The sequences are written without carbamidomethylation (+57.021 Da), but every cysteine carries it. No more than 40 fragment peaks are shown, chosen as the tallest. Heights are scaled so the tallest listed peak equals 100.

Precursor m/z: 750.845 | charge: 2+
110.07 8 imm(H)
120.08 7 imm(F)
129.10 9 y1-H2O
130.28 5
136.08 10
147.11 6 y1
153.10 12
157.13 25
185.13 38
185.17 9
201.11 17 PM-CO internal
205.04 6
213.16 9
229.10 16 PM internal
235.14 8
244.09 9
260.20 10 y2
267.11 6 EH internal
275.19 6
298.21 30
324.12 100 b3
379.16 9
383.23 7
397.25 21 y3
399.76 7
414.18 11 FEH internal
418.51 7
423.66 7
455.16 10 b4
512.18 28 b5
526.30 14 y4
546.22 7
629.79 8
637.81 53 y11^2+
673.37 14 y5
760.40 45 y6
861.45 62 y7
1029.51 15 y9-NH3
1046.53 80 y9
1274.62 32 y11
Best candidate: (-17.03)-QDPMGQTSFEHLK
Estimated probability: 0.99
Molecular formula: C65H97N17O22S
Calculated monoisotopic mass: 1499.6715 Da
Explained intensity: 72%
Species: Homo sapiens
Residues the ladder does not order: Q1-D2

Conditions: Sample organism: Homo sapiens. MS/MS fragmentation: HCD.